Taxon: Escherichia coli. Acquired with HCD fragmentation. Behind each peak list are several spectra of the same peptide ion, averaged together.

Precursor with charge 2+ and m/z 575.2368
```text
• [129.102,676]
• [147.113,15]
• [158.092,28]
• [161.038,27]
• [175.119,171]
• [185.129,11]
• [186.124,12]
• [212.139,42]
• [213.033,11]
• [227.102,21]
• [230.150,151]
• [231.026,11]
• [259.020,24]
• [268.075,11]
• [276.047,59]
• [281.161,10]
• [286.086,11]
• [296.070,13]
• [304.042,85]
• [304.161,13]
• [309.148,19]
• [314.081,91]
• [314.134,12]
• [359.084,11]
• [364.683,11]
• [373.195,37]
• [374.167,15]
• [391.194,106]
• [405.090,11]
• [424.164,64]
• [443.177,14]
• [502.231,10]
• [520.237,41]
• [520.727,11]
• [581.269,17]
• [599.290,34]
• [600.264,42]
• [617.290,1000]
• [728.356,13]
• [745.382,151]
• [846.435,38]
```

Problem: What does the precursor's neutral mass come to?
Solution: The value is 1148.459 Da, the product of (m/z − 1.00728) and 2.

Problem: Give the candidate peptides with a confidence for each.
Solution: C(pyrocam)C(cam)TKPESER (0.99)

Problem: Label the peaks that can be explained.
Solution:
158.092	y_1-NH3
175.119	y_1
212.139	int(TK-H2O)
227.102	int(PE)
230.150	int(TK)
276.047	a_2
304.042	b_2
304.161	y_2
309.148	y_5^2+
314.134	int(PES)
364.683	y_6-NH3^2+
373.195	y_6^2+
374.167	y_3-NH3
391.194	y_3
405.090	b_3
443.177	int(PESE)
502.231	y_4-H2O
520.237	y_4
600.264	y_5-NH3
617.290	y_5
728.356	y_6-NH3
745.382	y_6
846.435	y_7

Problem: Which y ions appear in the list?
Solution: y1, y2, y3, y4, y5, y6 and y7.

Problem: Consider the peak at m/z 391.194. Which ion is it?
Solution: m/z 391.194 is labelled y_3, which refers to the last 3 residues (SER), charge 1+.

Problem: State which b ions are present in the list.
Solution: b2 and b3.